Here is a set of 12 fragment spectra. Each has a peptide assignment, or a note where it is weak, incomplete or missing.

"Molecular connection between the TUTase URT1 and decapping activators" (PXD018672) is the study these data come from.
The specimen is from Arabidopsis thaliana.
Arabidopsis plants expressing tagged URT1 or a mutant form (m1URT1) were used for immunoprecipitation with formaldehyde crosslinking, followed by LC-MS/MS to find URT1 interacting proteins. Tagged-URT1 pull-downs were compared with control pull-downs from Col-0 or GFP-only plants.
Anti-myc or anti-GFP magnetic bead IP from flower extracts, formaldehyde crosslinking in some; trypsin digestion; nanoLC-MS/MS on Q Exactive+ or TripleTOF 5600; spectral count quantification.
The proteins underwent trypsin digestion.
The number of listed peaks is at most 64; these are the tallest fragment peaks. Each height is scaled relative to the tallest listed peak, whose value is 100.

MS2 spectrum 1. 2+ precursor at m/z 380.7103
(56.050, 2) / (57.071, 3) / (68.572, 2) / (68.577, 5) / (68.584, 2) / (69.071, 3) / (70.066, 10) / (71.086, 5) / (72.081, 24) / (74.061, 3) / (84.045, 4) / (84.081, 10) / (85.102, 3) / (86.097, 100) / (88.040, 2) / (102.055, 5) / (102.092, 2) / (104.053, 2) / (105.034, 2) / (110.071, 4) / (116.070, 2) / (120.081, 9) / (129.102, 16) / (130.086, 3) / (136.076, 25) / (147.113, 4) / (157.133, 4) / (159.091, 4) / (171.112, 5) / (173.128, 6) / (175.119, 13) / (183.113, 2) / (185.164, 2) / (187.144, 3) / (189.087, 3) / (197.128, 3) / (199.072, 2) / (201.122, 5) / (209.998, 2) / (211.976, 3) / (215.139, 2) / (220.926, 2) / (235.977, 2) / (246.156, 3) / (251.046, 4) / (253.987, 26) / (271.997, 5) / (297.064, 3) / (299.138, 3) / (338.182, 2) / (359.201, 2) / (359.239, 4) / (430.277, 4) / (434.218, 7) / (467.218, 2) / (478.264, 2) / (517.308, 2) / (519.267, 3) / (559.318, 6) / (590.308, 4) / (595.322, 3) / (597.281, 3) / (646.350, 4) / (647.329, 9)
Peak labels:
| m/z | ion |
|---|---|
| 175.12 | y1 |
| 246.16 | y2 |
| 359.24 | y3 |
| 519.27 | y4 |
| 590.31 | y5 |
| 647.33 | y6 |
| 171.11 | b2 |
| 86.10 | immonium L/I |
Leading candidate: IGAC[+57.0215]IAR
Conf.: 99%
Other candidates: none in contention
Modifications: carbamidomethylation on C4
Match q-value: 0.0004
Measured neutral mass: 759.406 Da
Stretches of unproven order: none

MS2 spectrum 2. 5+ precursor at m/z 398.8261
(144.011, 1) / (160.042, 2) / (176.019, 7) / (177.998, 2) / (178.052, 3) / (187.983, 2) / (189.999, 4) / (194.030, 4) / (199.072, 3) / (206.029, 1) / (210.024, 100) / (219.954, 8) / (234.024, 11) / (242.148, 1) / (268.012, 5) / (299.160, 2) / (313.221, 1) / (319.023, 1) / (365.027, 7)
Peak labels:
| m/z | ion |
|---|---|
| 242.15 | b3 |
Leading candidate: LAGVIPNLADTVEKEHKR
Conf.: 60%
Other candidates: none in contention
Measured neutral mass: 1989.094 Da

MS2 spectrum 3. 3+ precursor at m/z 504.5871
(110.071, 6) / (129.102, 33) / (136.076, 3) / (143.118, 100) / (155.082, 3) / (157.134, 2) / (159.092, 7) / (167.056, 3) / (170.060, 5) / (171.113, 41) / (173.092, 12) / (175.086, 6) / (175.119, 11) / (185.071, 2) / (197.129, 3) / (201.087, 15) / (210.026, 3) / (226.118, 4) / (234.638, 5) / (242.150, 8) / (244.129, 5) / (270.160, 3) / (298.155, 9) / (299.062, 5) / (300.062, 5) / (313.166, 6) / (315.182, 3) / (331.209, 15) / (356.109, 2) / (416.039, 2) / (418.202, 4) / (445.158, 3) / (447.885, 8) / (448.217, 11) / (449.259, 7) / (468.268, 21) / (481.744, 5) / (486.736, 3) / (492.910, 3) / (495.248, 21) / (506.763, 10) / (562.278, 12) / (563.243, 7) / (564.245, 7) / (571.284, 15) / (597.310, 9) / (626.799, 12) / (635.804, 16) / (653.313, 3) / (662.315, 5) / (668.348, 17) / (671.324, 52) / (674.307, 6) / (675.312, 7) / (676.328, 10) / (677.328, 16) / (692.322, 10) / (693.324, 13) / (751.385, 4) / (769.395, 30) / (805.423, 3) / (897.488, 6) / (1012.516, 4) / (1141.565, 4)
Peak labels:
| m/z | ion |
|---|---|
| 175.12 | y1 |
| 331.21 | y3 |
| 468.27 | y4 |
| 234.64 | y4^2+ |
| 597.31 | y5 |
| 668.35 | y6 |
| 769.40 | y7 |
| 897.49 | y8 |
| 1012.52 | y9 |
| 506.76 | y9^2+ |
| 1141.57 | y10 |
| 571.28 | y10^2+ |
| 635.80 | y11^2+ |
| 671.32 | y12^2+ |
| 447.89 | y12^3+ |
| 171.11 | b2 |
| 242.15 | b3 |
| 751.39 | y7-H2O |
| 562.28 | y10-H2O^2+ |
| 626.80 | y11-H2O^2+ |
| 662.32 | y12-H2O^2+ |
| 143.12 | a2 |
| 155.08 | int TA-H2O |
| 173.09 | int TA |
| 201.09 | int AE |
| 244.13 | int DK |
| 445.16 | int AEED |
| 110.07 | immonium H |
| 448.22 | y12^3+ isotope |
Leading candidate: GLAEEDKTAEHGVR
Conf.: 99%
Other candidates: none in contention
Modifications: none
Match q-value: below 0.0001
Measured neutral mass: 1510.739 Da
Stretches of unproven order: G1-L2, G12-V13

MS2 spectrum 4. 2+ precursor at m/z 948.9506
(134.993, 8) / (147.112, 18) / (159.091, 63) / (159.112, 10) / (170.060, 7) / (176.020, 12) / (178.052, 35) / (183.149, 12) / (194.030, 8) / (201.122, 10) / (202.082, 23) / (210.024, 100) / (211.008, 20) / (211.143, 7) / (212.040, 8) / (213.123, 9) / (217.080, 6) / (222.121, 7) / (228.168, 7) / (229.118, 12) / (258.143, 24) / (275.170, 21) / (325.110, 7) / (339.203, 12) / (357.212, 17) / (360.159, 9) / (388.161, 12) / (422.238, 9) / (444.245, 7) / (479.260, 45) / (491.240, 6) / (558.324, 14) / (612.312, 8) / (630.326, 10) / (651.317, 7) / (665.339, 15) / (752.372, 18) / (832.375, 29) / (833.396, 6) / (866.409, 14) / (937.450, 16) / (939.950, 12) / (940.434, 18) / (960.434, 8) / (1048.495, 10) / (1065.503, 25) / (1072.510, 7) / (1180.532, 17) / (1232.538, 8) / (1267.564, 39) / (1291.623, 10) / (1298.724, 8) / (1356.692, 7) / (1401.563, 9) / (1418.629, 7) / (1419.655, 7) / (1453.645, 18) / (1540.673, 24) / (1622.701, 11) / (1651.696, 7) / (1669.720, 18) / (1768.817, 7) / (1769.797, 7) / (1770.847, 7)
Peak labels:
| m/z | ion |
|---|---|
| 147.11 | y1 |
| 275.17 | y2 |
| 422.24 | y3 |
| 479.26 | y4 |
| 665.34 | y5 |
| 752.37 | y6 |
| 866.41 | y7 |
| 937.45 | y8 |
| 1065.50 | y9 |
| 1180.53 | y10 |
| 1267.56 | y11 |
| 1453.65 | y12 |
| 1540.67 | y13 |
| 1669.72 | y14 |
| 228.17 | b2 |
| 357.21 | b3 |
| 444.25 | b4 |
| 630.33 | b5 |
| 832.38 | b7 |
| 960.43 | b8 |
| 1232.54 | b11 |
| 1418.63 | b12 |
| 1622.70 | b14 |
| 258.14 | y2-NH3 |
| 1651.70 | y14-H2O |
| 211.14 | b2-NH3 |
| 339.20 | b3-H2O |
| 612.31 | b5-H2O |
| 939.95 | prec-H2O^2+ |
| 940.43 | prec-NH3^2+ |
| 201.12 | int VE-CO |
| 202.08 | int NS |
| 217.08 | int ES |
| 229.12 | int VE |
| 388.16 | int NSW |
| 159.09 | immonium W |
Leading candidate: KVESWSDQANSWGFQK
Conf.: 99%
Other candidates: none in contention
Modifications: none
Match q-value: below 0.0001
Measured neutral mass: 1895.887 Da
Stretches of unproven order: K1-V2

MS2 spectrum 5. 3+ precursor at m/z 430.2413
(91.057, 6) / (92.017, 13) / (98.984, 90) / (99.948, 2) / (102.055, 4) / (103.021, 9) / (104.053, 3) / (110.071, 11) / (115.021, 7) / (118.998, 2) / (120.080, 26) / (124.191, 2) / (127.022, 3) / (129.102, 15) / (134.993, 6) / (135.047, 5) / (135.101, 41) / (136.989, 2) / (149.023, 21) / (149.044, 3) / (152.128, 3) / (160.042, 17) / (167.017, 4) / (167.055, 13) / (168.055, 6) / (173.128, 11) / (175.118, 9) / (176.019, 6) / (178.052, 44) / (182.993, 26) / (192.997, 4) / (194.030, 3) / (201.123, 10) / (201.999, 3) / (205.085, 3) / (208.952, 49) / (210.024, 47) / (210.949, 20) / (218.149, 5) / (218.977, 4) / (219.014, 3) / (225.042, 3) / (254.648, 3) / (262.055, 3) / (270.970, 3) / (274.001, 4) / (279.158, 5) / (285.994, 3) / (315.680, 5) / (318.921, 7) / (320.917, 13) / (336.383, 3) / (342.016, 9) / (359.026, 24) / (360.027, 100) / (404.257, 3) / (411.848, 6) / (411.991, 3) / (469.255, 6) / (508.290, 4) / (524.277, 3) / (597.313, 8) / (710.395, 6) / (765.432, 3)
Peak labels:
| m/z | ion |
|---|---|
| 175.12 | y1 |
| 469.26 | y3 |
| 597.31 | y4 |
| 710.40 | y5 |
| 524.28 | y8^2+ |
| 508.29 | b4 |
| 254.65 | b4^2+ |
| 102.06 | immonium E |
| 110.07 | immonium H |
| 120.08 | immonium F |
Leading candidate: KLEHALQFFR
Conf.: 90%
Other candidates: none in contention
Modifications: none
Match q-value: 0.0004
Measured neutral mass: 1287.702 Da
Stretches of unproven order: K1-L2, E3-H4

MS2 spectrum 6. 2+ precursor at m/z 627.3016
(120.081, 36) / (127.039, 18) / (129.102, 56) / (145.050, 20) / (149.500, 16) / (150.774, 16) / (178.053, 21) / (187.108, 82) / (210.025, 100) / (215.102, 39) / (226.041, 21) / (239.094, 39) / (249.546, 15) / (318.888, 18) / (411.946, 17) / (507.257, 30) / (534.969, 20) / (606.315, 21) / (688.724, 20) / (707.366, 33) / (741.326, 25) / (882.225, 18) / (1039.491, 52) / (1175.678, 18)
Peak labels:
| m/z | ion |
|---|---|
| 507.26 | y5 |
| 606.32 | y6 |
| 707.37 | y7 |
| 1039.49 | y11 |
| 215.10 | b2 |
| 187.11 | a2 |
Leading candidate: DVSGTSTVSSTGR
Conf.: 90%
Other candidates: none in contention
Modifications: none
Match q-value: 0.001
Measured neutral mass: 1252.589 Da
Stretches of unproven order: D1-V2, S3-S6, S9-R13

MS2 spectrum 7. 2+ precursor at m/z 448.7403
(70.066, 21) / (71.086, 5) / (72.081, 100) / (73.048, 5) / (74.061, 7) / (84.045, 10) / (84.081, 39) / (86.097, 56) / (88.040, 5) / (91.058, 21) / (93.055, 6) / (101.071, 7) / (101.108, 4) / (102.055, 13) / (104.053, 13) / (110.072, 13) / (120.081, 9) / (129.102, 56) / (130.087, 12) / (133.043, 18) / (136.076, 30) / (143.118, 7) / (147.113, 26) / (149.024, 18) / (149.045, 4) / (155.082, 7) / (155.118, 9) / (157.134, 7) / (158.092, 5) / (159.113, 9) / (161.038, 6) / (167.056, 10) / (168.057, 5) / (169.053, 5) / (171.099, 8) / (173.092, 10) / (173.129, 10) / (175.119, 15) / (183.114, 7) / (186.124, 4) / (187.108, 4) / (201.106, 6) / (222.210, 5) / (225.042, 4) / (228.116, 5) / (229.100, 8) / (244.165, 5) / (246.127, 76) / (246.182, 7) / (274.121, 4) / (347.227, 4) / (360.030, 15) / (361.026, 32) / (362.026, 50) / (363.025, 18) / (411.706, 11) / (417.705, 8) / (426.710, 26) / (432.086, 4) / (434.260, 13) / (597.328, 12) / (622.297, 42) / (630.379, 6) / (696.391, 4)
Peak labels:
| m/z | ion |
|---|---|
| 147.11 | y1 |
| 246.18 | y2 |
| 347.23 | y3 |
| 434.26 | y4 |
| 597.33 | y5 |
| 696.39 | y6 |
| 129.10 | y1-H2O |
| 130.09 | y1-NH3 |
| 102.06 | a1 |
| 173.09 | a2 |
| 72.08 | immonium V |
| 74.06 | immonium T |
| 84.05 | immonium E-H2O |
| 84.08 | immonium K-NH3 |
| 101.11 | immonium K |
| 136.08 | immonium Y |
Leading candidate: EAVYSTVK
Conf.: 99%
Other candidates: none in contention
Modifications: none
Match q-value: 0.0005
Measured neutral mass: 895.466 Da
Stretches of unproven order: E1-A2

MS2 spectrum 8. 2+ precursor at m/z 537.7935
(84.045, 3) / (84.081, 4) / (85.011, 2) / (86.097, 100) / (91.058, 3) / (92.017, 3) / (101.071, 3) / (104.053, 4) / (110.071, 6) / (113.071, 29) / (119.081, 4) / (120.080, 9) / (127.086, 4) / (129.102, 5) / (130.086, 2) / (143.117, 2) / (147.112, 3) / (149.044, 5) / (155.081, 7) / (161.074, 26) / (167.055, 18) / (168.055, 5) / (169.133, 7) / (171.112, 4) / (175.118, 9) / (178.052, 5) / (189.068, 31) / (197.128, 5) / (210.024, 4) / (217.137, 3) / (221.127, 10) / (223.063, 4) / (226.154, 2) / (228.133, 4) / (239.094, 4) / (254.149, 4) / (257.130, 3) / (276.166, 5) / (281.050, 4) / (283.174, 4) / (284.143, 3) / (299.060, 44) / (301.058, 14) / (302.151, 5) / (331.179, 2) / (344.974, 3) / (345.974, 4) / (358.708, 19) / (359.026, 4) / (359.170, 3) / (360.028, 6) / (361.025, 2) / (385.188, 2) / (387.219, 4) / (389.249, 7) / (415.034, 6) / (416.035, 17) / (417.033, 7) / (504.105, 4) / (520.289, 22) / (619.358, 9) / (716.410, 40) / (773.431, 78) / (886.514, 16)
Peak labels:
| m/z | ion |
|---|---|
| 175.12 | y1 |
| 276.17 | y2 |
| 389.25 | y3 |
| 520.29 | y4 |
| 619.36 | y5 |
| 716.41 | y6 |
| 358.71 | y6^2+ |
| 773.43 | y7 |
| 387.22 | y7^2+ |
| 886.51 | y8 |
| 189.07 | b2 |
| 302.15 | b3 |
| 359.17 | b4 |
| 284.14 | b3-H2O |
| 161.07 | a2 |
| 331.18 | a4 |
| 127.09 | int GP-CO |
| 143.12 | int IG-CO |
| 155.08 | int GP |
| 169.13 | int PV-CO |
| 171.11 | int IG |
| 197.13 | int PV |
| 254.15 | int GPV |
| 385.19 | int GPVM |
| 86.10 | immonium L/I |
| 104.05 | immonium M |
Leading candidate: GMIGPVMITR
Conf.: 99%
Other candidates: none in contention
Modifications: none
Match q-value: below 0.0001
Measured neutral mass: 1073.572 Da
Stretches of unproven order: G1-M2

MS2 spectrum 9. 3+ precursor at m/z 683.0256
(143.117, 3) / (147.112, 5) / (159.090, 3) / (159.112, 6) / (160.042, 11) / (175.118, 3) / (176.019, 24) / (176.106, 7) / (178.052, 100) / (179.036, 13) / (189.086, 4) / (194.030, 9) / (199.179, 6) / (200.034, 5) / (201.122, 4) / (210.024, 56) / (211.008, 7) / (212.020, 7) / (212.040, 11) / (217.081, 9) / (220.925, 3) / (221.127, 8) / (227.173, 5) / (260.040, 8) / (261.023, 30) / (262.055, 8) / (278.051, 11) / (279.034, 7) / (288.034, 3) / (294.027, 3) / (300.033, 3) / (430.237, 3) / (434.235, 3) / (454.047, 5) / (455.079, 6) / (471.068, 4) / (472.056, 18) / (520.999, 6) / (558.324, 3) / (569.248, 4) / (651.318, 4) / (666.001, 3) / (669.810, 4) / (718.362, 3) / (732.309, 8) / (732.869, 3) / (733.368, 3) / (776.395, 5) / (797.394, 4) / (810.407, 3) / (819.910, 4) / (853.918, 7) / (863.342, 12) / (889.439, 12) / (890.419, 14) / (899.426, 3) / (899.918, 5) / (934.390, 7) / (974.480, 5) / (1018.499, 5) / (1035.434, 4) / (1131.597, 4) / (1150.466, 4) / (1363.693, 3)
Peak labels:
| m/z | ion |
|---|---|
| 175.12 | y1 |
| 890.42 | y8 |
| 1131.60 | y10 |
| 1363.69 | y12 |
| 732.87 | y13^2+ |
| 853.92 | y15^2+ |
| 889.44 | y16^2+ |
| 974.48 | y18^2+ |
| 899.43 | b9-NH3 |
| 733.37 | y13^2+ isotope |
Leading candidate: VGIANQTTMLKGETEEIGR
Conf.: 90%
Other candidates: none in contention
Modifications: none
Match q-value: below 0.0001
Measured neutral mass: 2046.055 Da
Stretches of unproven order: G2-I3, N5-Q6, T8-M9, L10-K11, G12-G18

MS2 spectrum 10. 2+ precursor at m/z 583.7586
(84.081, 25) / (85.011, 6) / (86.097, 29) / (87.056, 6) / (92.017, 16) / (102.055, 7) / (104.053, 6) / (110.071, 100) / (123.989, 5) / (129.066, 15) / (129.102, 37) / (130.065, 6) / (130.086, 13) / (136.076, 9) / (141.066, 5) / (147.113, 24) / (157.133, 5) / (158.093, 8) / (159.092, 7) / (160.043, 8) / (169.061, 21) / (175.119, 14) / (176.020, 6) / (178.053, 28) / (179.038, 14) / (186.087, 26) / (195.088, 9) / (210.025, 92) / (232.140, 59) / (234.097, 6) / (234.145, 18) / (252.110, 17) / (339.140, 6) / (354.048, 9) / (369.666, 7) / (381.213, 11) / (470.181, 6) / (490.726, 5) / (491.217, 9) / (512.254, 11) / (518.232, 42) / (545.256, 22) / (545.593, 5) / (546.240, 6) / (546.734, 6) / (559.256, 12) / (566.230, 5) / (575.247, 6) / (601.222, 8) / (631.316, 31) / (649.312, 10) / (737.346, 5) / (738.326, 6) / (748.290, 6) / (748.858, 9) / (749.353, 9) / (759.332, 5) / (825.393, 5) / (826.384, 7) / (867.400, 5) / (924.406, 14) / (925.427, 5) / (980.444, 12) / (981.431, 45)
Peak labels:
| m/z | ion |
|---|---|
| 147.11 | y1 |
| 234.15 | y2 |
| 381.21 | y3 |
| 512.25 | y4 |
| 649.31 | y5 |
| 924.41 | y8 |
| 981.43 | y9 |
| 491.22 | y9^2+ |
| 186.09 | b2 |
| 129.10 | y1-H2O |
| 130.09 | y1-NH3 |
| 546.24 | y10-H2O^2+ |
| 546.73 | y10-NH3^2+ |
| 169.06 | b2-NH3 |
| 158.09 | a2 |
| 575.25 | prec-NH3^2+ |
| 84.08 | immonium K-NH3 |
| 104.05 | immonium M |
| 110.07 | immonium H |
Leading candidate: GQGGSMHMFSK
Conf.: 99%
Other candidates: none in contention
Modifications: none
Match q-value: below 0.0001
Measured neutral mass: 1165.503 Da
Stretches of unproven order: G1-Q2, G4-M6

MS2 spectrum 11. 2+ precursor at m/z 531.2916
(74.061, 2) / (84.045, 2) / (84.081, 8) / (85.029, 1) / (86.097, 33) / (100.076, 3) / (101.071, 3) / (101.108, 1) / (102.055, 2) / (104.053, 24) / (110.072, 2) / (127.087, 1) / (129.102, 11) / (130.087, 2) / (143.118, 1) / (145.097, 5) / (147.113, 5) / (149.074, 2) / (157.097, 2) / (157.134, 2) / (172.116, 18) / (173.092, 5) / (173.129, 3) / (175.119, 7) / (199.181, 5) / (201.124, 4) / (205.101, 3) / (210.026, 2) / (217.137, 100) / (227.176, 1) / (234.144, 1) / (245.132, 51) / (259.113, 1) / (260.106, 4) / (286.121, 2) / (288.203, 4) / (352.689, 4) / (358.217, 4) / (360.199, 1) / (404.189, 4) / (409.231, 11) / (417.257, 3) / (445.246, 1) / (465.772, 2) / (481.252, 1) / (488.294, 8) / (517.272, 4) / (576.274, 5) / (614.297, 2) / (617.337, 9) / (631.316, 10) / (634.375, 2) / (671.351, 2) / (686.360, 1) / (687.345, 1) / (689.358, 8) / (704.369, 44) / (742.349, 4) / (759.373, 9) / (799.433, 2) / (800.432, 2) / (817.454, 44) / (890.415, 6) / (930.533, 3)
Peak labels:
| m/z | ion |
|---|---|
| 147.11 | y1 |
| 417.26 | y3 |
| 488.29 | y4 |
| 617.34 | y5 |
| 704.37 | y6 |
| 352.69 | y6^2+ |
| 817.45 | y7 |
| 409.23 | y7^2+ |
| 930.53 | y8 |
| 465.77 | y8^2+ |
| 245.13 | b2 |
| 358.22 | b3 |
| 445.25 | b4 |
| 759.37 | b7 |
| 129.10 | y1-H2O |
| 130.09 | y1-NH3 |
| 686.36 | y6-H2O |
| 687.35 | y6-NH3 |
| 800.43 | y7-NH3 |
| 742.35 | b7-NH3 |
| 217.14 | a2 |
| 173.13 | int IS-CO |
| 199.18 | int II-CO |
| 201.12 | int IS |
| 227.18 | int II |
| 84.05 | immonium E-H2O |
| 84.08 | immonium K-NH3 |
| 86.10 | immonium L/I |
| 101.11 | immonium K |
| 102.06 | immonium E |
| 104.05 | immonium M |
Leading candidate: MIISEANRK
Conf.: 99%
Other candidates: none in contention
Modifications: none
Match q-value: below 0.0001
Measured neutral mass: 1060.569 Da
Stretches of unproven order: none

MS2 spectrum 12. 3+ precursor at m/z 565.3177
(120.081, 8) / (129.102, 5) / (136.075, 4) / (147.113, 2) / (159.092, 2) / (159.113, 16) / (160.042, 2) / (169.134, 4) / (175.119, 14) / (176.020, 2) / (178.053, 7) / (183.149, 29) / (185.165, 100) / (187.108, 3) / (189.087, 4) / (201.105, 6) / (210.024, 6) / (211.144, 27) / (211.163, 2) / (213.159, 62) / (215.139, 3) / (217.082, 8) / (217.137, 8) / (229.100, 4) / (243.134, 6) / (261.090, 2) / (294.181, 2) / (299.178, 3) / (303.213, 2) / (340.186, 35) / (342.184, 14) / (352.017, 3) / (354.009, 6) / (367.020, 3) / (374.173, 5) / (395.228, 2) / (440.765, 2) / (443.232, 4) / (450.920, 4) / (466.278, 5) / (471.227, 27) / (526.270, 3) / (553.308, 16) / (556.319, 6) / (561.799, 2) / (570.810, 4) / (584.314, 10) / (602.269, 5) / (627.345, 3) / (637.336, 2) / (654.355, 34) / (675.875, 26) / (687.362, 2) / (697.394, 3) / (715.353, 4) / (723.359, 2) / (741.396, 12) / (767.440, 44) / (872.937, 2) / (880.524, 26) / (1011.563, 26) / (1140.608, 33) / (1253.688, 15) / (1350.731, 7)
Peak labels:
| m/z | ion |
|---|---|
| 175.12 | y1 |
| 303.21 | y2 |
| 466.28 | y3 |
| 553.31 | y4 |
| 654.36 | y5 |
| 767.44 | y6 |
| 880.52 | y7 |
| 440.77 | y7^2+ |
| 1011.56 | y8 |
| 1140.61 | y9 |
| 570.81 | y9^2+ |
| 1253.69 | y10 |
| 627.35 | y10^2+ |
| 1350.73 | y11 |
| 675.88 | y11^2+ |
| 450.92 | y11^3+ |
| 741.40 | y12^2+ |
| 213.16 | b2 |
| 561.80 | y9-H2O^2+ |
| 185.17 | a2 |
| 183.15 | int PL-CO |
| 189.09 | int TS |
| 201.11 | int MP-CO |
| 211.14 | int PL |
| 215.14 | int LT |
| 229.10 | int MP |
| 243.13 | int LE |
| 261.09 | int EM |
| 340.19 | int PLE |
| 342.18 | int IMP |
| 374.17 | int LEM |
| 471.23 | int MPLE |
| 584.31 | int PLEMI |
| 697.39 | int PLEMIL |
| 136.08 | immonium Y |
Leading candidate: VIMPLEMILTSYKR
Conf.: 99%
Other candidates: none in contention
Modifications: none
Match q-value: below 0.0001
Measured neutral mass: 1692.931 Da
Stretches of unproven order: V1-I2